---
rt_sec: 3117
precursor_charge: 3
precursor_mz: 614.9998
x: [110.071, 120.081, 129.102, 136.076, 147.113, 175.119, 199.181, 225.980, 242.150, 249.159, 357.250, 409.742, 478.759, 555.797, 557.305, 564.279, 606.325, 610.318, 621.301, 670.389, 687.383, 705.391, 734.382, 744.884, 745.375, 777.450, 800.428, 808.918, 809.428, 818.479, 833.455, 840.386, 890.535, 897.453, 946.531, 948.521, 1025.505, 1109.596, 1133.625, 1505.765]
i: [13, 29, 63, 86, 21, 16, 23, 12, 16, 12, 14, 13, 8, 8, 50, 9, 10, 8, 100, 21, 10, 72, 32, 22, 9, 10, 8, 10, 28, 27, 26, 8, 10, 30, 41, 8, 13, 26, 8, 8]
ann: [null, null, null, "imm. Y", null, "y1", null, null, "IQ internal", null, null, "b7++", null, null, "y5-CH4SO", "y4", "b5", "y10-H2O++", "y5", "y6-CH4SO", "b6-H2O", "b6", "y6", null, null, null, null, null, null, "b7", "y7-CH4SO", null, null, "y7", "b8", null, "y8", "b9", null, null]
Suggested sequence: KYNVTVIQYIGEIM(+15.99)R (prob. 99%)
PTMs: oxidation on M14 | Calculated monoisotopic mass: 1841.9710 Da | Measured neutral mass: 1841.978 Da | Order taken from the database: K1-T5, E12-M14

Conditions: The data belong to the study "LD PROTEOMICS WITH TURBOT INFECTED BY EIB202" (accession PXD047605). Species: Scophthalmus maximus. Conditions of this sample: material: liver lipid droplets; time: 48 hours post-injection; treatment: PBS injection (control). The digest was prepared with trypsin. These are HCD spectra acquired on Q Exactive HF.